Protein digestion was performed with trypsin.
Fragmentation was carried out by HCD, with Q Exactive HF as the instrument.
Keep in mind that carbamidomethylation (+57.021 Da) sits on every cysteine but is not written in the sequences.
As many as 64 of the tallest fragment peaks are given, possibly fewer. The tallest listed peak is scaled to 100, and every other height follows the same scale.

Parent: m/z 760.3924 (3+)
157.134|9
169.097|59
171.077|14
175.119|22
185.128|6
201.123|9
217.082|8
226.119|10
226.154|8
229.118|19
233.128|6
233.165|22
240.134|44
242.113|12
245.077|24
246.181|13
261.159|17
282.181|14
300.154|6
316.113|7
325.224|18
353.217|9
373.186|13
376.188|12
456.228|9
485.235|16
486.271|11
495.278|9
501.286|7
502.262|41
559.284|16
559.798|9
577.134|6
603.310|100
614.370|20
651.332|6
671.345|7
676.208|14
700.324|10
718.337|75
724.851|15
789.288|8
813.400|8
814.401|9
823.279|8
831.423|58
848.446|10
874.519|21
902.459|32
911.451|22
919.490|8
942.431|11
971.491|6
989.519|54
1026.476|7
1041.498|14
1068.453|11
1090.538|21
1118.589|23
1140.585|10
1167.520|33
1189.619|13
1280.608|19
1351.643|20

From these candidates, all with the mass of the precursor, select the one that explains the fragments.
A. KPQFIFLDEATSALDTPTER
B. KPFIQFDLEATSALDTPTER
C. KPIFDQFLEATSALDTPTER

A, peptide KPQFIFLDEATSALDTPTER. Number of matched b and y ions: 15 for A, 13 for B and 12 for C.

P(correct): 0.99
Fragment ions: 157.134 [int(AL-CO)]; 169.097 [b3-NH3++]; 175.119 [y1+]; 185.128 [int(AL)]; 201.123 [int(LD-CO)]; 217.082 [int(DT)]; 226.119 [int(PQ)]; 226.154 [b2+]; 229.118 [int(LD)]; 233.165 [int(FI-CO)]; 245.077 [int(DE)]; 261.159 [int(FI)]; 300.154 [int(ALD)]; 316.113 [int(DEA)]; 373.186 [int(PQF)]; 376.188 [int(FLD)]; 485.235 [y4-NH3+]; 486.271 [b8-H2O++]; 495.278 [b8++]; 501.286 [b4+]; 502.262 [y4+]; 559.798 [b9++]; 603.310 [y5+]; 614.370 [b5+]; 700.324 [y6-H2O+]; 718.337 [y6+]; 814.401 [y7-NH3+]; 831.423 [y7+]; 874.519 [b7+]; 902.459 [y8+]; 1090.538 [y10+]; 1118.589 [b9+]; 1189.619 [b10+]